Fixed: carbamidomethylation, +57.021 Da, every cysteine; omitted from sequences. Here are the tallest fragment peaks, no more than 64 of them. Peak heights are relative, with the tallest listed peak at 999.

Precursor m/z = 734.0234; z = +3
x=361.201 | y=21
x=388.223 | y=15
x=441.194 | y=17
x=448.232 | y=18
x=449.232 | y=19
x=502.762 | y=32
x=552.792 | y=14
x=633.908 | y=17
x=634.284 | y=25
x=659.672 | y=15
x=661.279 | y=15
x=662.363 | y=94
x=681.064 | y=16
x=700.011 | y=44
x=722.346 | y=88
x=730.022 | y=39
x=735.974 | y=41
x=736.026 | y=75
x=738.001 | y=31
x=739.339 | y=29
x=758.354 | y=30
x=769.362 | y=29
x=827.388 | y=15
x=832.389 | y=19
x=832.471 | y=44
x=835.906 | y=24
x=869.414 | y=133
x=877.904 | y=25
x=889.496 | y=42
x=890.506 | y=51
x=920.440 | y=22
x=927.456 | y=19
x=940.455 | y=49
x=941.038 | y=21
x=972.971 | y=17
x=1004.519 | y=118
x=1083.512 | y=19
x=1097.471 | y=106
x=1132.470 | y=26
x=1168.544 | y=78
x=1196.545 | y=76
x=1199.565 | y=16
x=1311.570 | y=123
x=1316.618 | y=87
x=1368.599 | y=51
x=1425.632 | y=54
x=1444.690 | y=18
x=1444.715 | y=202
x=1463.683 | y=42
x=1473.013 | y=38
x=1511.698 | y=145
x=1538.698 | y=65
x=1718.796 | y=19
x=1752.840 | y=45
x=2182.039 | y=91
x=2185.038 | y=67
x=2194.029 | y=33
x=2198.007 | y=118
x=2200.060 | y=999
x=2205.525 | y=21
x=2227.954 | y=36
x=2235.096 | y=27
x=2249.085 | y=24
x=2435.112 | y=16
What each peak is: [(361.201, "y2"), (448.232, "y3"), (662.363, "y4"), (388.223, "y5^2"), (832.471, "y6"), (889.496, "y7"), (1004.519, "y8"), (502.762, "y8^2"), (1444.715, "y12"), (1097.471, "b10"), (1196.545, "b11"), (1311.570, "b12"), (1368.599, "b13"), (1425.632, "b14"), (1538.698, "b15"), (1752.840, "b16"), (920.440, "b17^2"), (739.339, "b7-17"), (2200.060, "prec")]
Assignment: KEASDPQPEDVDGGLK[hydroxyisobutyryl]SWR
Probability: 90%
Modifications: hydroxyisobutyrylation on K16; Molecular formula: C94H146N26O35; Monoisotopic mass: 2199.0444 Da; Precursor mass error: +1.8 ppm; Share of listed intensity explained: 54%; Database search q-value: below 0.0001; Protein match: F-actin-capping protein subunit alpha-1 (Capza1, P47753); Residues: 103-121; Protein's organism: Mus musculus; Order not shown by the fragments: K1-Q7, P8-D10, W18-R19

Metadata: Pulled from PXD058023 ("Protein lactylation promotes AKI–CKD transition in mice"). Sample origin: Mus musculus. enzyme=trypsin. Acquisition instrument: timsTOF Pro. Where isotope peaks gave a fragment's charge, it was converted to its singly charged m/z.